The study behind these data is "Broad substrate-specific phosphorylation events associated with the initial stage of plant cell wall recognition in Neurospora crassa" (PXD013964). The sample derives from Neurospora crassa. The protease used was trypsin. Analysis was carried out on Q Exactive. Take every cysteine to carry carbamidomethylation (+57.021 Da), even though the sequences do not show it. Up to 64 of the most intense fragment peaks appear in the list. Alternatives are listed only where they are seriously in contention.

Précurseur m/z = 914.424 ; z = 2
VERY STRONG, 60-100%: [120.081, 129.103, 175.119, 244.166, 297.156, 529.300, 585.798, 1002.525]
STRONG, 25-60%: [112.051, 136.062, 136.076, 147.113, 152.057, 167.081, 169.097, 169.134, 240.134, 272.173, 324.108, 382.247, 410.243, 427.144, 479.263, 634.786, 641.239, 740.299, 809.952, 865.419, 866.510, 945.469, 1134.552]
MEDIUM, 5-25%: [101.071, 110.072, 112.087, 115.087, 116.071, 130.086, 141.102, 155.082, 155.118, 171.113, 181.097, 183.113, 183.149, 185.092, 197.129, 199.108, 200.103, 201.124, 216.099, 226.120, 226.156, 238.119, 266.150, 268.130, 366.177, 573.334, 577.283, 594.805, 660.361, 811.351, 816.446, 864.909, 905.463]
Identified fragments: 147.113 (y(1)), 244.166 (y(2)), 529.300 (y(5)), 1134.552 (y(11)), 129.103 (y(1)-H2O), 130.086 (y(1)-NH3), 226.156 (y(2)-H2O), 183.113 (b(2)-H3PO4), 240.134 (b(3)-H3PO4), 297.156 (b(4)-H3PO4), 410.243 (b(5)-H3PO4)
Top hit: S(ph)IGGLSVSTNTAMPSTPK - 0.70; else SIGGLS(ph)VSTNTAMPSTPK - 0.05; else something unlisted - 0.25
The fragments leave the site open.
Measured neutral mass: 1826.833 Da